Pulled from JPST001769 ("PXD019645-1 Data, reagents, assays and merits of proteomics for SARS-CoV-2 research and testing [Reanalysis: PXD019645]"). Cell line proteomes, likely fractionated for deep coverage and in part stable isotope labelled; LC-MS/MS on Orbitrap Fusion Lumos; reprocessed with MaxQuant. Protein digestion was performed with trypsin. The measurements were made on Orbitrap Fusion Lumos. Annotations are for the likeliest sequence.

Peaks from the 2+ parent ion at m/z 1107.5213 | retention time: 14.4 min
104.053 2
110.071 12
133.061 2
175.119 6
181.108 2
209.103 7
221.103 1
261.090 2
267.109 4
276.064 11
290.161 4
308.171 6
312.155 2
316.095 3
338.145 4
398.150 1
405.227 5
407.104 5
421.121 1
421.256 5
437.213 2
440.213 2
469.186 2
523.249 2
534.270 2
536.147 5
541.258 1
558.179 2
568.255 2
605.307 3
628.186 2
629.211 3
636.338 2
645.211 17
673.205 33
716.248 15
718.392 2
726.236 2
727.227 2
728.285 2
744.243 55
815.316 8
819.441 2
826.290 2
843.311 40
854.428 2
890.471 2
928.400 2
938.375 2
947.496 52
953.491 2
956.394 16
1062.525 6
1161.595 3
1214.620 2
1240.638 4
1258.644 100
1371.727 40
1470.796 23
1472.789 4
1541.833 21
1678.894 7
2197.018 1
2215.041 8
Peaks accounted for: 175.119: y1+ +R; 405.227: y3+ +VM; 534.270: y4+ +E; 605.307: y5+ +A; 718.392: y6+ +L; 819.441: y7+ +T; 890.471: y8+ +A; 947.496: y9+ +G; 1062.525: y10+ +D; 1161.595: y11+ +V; 1258.644: y12+ +P; 1371.727: y13+ +L; 1470.796: y14+ +V; 1541.833: y15+ +A; 1678.894: y16+ +H; 276.064: b2+ +DC(+57.02); 407.104: b3+ +M; 536.147: b4+ +E; 673.205: b5+ +H; 744.243: b6+ +A; 843.311: b7+ +V; 956.394: b8+ +L; 523.249: y10-NH3++; 1240.638: y12-H2O+; 726.236: b6-H2O+; 938.375: b8-H2O+; 645.211: a5+; 716.248: a6+; 815.316: a7+; 928.400: a8+; 181.108: internal HA-CO; 209.103: internal HA; 261.090: internal ME; 267.109: internal EH; 308.171: internal HAV; 312.155: internal PVD; 338.145: internal EHA; 398.150: internal MEH; 421.121: internal C(+57.02)ME; 421.256: internal HAVL; 437.213: internal EHAV; 440.213: internal PVDGA; 469.186: internal MEHA; 541.258: internal PVDGAT; 558.179: internal C(+57.02)MEH; 104.053: imm(M); 110.071: imm(H)
Potential peptides:
  DC(+57.02)MEHAVLPVDGATLAEVMR - confident, 99%
PTMs: carbamidomethylation on C2
Theoretical neutral mass: 2213.0279 Da
Backbone bonds with an ion: 17 of 19